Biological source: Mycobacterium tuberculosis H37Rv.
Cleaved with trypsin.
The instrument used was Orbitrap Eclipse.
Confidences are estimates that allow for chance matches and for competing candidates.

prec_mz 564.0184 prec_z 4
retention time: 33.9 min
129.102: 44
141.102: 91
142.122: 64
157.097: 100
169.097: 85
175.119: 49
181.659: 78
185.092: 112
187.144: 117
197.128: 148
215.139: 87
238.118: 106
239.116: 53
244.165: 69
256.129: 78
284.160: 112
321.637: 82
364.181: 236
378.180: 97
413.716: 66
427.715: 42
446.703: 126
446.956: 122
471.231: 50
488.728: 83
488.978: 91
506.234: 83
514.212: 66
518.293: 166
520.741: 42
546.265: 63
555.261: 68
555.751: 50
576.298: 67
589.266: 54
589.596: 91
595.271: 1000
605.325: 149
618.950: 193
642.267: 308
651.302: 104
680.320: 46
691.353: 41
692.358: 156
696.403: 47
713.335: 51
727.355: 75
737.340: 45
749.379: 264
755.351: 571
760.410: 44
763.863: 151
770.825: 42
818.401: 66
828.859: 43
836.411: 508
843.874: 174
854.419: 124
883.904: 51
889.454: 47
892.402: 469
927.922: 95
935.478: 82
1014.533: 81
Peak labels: 129.102 (y1-H2O) | 141.102 (int(PA-CO)) | 157.097 (y3-H2O^2) | 169.097 (int(PA)) | 185.092 (int(SP)) | 187.144 (a2) | 197.128 (b2-H2O) | 215.139 (b2) | 238.118 (int(SPA-H2O)) | 244.165 (y2) | 256.129 (int(SPA)) | 284.160 (b3-H2O) | 488.728 (y19^4) | 488.978 (y19^4+i) | 576.298 (y12^2) | 595.271 (y17^3) | 618.950 (y18^3) | 651.302 (y19^3) | 680.320 (y20^3) | 713.335 (y14^2) | 727.355 (b7) | 755.351 (y15-NH3^2) | 763.863 (y15^2) | 843.874 (y16^2) | 892.402 (y17^2) | 927.922 (y18^2) | 1014.533 (y11)
Ranking:
#1 LTSPAPC(cam)TNC(cam)HGSGARPGTSPK | 0.90
Modified residues: carbamidomethylation on C7 and carbamidomethylation on C10; Formula: C91H149N31O32S2; Share of listed intensity explained: 54%
Likely interfering peptide: TM(ox)GHAGAIVSGSSGTAAAK (3+, m/z 563.95): 514.212 (b5) | 518.293 (y6) | 605.325 (y7) | 642.267 (b7) | 692.358 (y8) | 749.379 (y9) | 836.411 (y10) | 854.419 (b9) | 935.478 (y11)